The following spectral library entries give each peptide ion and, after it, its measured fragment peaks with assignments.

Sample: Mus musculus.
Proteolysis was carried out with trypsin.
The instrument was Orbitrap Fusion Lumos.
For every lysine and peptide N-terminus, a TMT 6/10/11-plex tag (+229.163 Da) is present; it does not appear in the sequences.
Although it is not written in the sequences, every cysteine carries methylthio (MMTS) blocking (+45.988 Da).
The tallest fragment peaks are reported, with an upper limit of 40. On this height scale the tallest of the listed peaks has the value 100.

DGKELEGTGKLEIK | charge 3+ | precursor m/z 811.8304
MZ 156.123 INT 8
MZ 159.133 INT 7
MZ 173.149 INT 8
MZ 178.326 INT 19
MZ 188.159 INT 7
MZ 230.170 INT 82 [whole tag]
MZ 248.181 INT 16
MZ 345.197 INT 16 [b1]
MZ 376.276 INT 33 [y1]
MZ 489.360 INT 19 [y2]
MZ 573.386 INT 7 [y6++]
MZ 618.402 INT 9 [y3]
MZ 652.421 INT 10 [y8++]
MZ 652.922 INT 14 [y8++ M+1]
MZ 697.099 INT 36 [y13+++]
MZ 697.433 INT 61 [y13+++ M+1]
MZ 731.485 INT 14 [y4]
MZ 773.986 INT 7
MZ 779.468 INT 11
MZ 791.446 INT 8
MZ 797.488 INT 15
MZ 805.824 INT 11 [prec-H2O+++]
MZ 806.160 INT 39 [prec-NH3+++]
MZ 851.999 INT 10 [b10++]
MZ 852.502 INT 12 [b10++ M+1]
MZ 888.519 INT 7 [b4]
MZ 967.083 INT 18
MZ 973.063 INT 16 [b12++]
MZ 973.564 INT 22 [b12++ M+1]
MZ 1030.106 INT 13
MZ 1045.147 INT 8 [y13++]
MZ 1045.645 INT 21
MZ 1062.624 INT 7
MZ 1102.656 INT 8
MZ 1103.159 INT 28
MZ 1130.168 INT 13
MZ 1131.175 INT 17
MZ 1138.176 INT 8
MZ 1138.676 INT 55
MZ 1139.177 INT 100
Reliability: very strong, 99%

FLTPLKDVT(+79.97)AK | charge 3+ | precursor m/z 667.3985
MZ 230.170 INT 11 [whole tag]
MZ 349.244 INT 2 [a1]
MZ 376.276 INT 3 [y1]
MZ 377.239 INT 5 [b1]
MZ 447.313 INT 6 [y2]
MZ 457.760 INT 1
MZ 490.323 INT 4 [b2]
MZ 530.350 INT 3 [y3-H3PO4]
MZ 579.886 INT 2 [b6++]
MZ 591.370 INT 6 [b3]
MZ 620.065 INT 3
MZ 628.736 INT 5
MZ 629.419 INT 5 [y4-H3PO4]
MZ 634.405 INT 3
MZ 634.688 INT 7
MZ 634.739 INT 100 [prec-H3PO4+++]
MZ 637.400 INT 14 [b7++]
MZ 640.692 INT 1
MZ 640.742 INT 33
MZ 656.424 INT 7 [y8-H3PO4++]
MZ 661.395 INT 2 [prec-H2O+++]
MZ 665.429 INT 2
MZ 685.617 INT 3
MZ 685.868 INT 4
MZ 686.934 INT 3 [b8++]
MZ 706.948 INT 4 [y9-H3PO4++]
MZ 728.453 INT 7 [b9-H3PO4++]
MZ 744.445 INT 2 [y5-H3PO4]
MZ 763.490 INT 4 [y10-H3PO4++]
MZ 837.024 INT 4
MZ 864.034 INT 2
MZ 865.538 INT 3
MZ 872.542 INT 5
MZ 873.042 INT 14
MZ 874.047 INT 14
MZ 874.547 INT 17
MZ 875.452 INT 1
MZ 882.047 INT 2
MZ 883.052 INT 3
MZ 883.552 INT 3
Reliability: very strong, 99%

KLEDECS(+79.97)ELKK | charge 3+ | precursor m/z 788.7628
MZ 178.323 INT 11
MZ 230.170 INT 11 [whole tag]
MZ 367.271 INT 1 [y2++]
MZ 376.276 INT 5 [y1]
MZ 423.813 INT 3 [y3++]
MZ 472.794 INT 3 [b4++]
MZ 488.334 INT 2 [y4++]
MZ 569.852 INT 2
MZ 587.428 INT 2 [b1]
MZ 593.863 INT 2
MZ 594.365 INT 2
MZ 597.343 INT 2 [y6-H3PO4++]
MZ 661.864 INT 4 [y7-H3PO4++]
MZ 701.414 INT 1
MZ 723.442 INT 1
MZ 729.445 INT 19
MZ 750.100 INT 4
MZ 755.768 INT 3
MZ 756.103 INT 100 [prec-H3PO4+++]
MZ 758.424 INT 2
MZ 758.926 INT 3
MZ 762.107 INT 22
MZ 784.196 INT 1
MZ 784.444 INT 2
MZ 840.440 INT 1 [y10-H3PO4++]
MZ 933.500 INT 2
MZ 944.581 INT 6 [b4]
MZ 946.016 INT 2 [b10-H3PO4++]
MZ 955.021 INT 1
MZ 998.553 INT 2
MZ 1014.601 INT 2
MZ 1015.100 INT 3
MZ 1019.069 INT 2
MZ 1046.077 INT 2
MZ 1047.581 INT 2
MZ 1054.586 INT 7
MZ 1055.087 INT 10
MZ 1056.591 INT 10 [b5-NH3]
MZ 1063.592 INT 1
MZ 1065.097 INT 2
Reliability: very strong, 99%

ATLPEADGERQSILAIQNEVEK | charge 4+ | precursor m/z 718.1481
MZ 157.133 INT 3
MZ 178.325 INT 3
MZ 226.082 INT 7 [internal NE-H2O]
MZ 230.170 INT 11 [whole tag]
MZ 242.150 INT 5 [internal IQ]
MZ 243.109 INT 4 [internal QN]
MZ 244.093 INT 5 [internal NE]
MZ 301.207 INT 4 [b1]
MZ 355.125 INT 4
MZ 372.152 INT 4 [internal QNE]
MZ 376.276 INT 29 [y1]
MZ 402.255 INT 5 [b2]
MZ 479.264 INT 4 [y6-H2O++]
MZ 487.308 INT 8 [y2-H2O]
MZ 505.319 INT 66 [y2]
MZ 515.339 INT 18 [b3]
MZ 604.387 INT 40 [y3]
MZ 699.365 INT 3 [b11++]
MZ 715.419 INT 4 [y4-H2O]
MZ 733.430 INT 12 [y4]
MZ 733.876 INT 8 [b12-H2O++]
MZ 741.435 INT 5 [b5]
MZ 742.881 INT 20 [b12++]
MZ 756.402 INT 5
MZ 785.426 INT 12
MZ 790.418 INT 3 [b13-H2O++]
MZ 799.423 INT 43 [b13++]
MZ 830.446 INT 4 [y5-NH3]
MZ 841.967 INT 7
MZ 847.472 INT 24 [y5]
MZ 855.468 INT 6
MZ 855.965 INT 56 [b14++]
MZ 877.486 INT 10
MZ 891.483 INT 100 [b15++]
MZ 927.498 INT 11 [b7]
MZ 934.028 INT 4
MZ 948.025 INT 25 [b16++]
MZ 958.505 INT 8 [y6-NH3]
MZ 975.530 INT 5 [y6]
MZ 1012.054 INT 10 [b17++]
Reliability: very strong, 99%